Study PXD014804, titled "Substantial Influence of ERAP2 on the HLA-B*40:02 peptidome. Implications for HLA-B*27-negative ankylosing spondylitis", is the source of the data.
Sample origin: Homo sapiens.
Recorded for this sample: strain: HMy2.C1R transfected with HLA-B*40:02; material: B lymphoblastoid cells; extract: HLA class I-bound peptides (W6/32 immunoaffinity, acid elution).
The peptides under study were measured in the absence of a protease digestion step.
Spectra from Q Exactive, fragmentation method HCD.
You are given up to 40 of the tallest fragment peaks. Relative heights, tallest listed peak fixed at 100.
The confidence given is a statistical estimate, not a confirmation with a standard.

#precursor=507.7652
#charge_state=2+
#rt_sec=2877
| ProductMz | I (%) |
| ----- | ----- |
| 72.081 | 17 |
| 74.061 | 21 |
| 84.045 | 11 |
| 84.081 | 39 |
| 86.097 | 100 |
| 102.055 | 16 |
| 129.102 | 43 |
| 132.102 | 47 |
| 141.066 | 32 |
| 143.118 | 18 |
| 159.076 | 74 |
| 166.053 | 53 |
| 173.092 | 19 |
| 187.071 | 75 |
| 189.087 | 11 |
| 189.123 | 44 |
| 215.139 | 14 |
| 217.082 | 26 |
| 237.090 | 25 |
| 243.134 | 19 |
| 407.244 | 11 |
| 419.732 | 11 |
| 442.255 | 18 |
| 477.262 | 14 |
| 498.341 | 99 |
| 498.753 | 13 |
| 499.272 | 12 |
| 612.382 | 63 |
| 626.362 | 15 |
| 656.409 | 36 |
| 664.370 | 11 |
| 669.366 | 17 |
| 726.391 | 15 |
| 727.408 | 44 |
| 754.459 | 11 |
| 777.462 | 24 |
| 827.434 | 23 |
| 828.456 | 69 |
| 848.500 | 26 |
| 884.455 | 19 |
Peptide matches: {"GETDNPRLL": "very strong, 99%"}
Elemental formula: C42H71N13O16; Intensity explained: 52%; Backbone bonds with an ion: 5 of 8; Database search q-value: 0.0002; Residues the ladder does not order: G1-E2, P6-L8
Ion assignments:
ion	m/z
y1	132.102
y4	498.341
y5	612.382
y6	727.408
y7	828.456
b2	187.071
a2	159.076
int(TD-CO)	189.087
int(TD)	217.082
imm(T)	74.061
imm(E-H2O)	84.045
imm(L/I)	86.097
imm(E)	102.055